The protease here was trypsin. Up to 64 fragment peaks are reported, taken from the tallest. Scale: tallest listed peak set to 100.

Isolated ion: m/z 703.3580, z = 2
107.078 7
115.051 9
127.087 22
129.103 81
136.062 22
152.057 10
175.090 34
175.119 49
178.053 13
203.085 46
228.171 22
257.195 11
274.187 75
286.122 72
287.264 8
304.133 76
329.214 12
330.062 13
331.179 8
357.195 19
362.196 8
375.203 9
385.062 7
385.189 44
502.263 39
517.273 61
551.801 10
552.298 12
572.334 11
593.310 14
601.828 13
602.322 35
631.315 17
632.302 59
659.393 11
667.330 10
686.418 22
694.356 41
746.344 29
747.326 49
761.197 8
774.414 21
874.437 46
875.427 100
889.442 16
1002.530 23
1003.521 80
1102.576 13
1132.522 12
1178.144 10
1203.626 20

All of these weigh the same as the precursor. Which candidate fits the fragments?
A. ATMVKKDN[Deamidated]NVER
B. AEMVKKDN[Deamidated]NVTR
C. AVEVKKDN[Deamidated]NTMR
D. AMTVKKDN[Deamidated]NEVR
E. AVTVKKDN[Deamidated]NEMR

The answer is D, AMTVKKDN[Deamidated]NEVR.

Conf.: almost certain, 99%
Fragment matches: a2+ (175.090), y1+ (175.119), b2+ (203.085), int VK (228.171), int KK (257.195), y2+ (274.187), b3-H2O+ (286.122), b3+ (304.133), b4-H2O+ (385.189), y8++ (502.263), y4+ (517.273), y9++ (551.801), y9++ M+1 (552.298), y10-H2O++ (593.310), y10++ (602.322), y5+ (632.302), b6+ (659.393), precursor-H2O++ (694.356), y6+ (747.326), b7+ (774.414), y7+ (875.427), b8+ (889.442), y8+ (1003.521), y9+ (1102.576), b10+ (1132.522), y10+ (1203.626)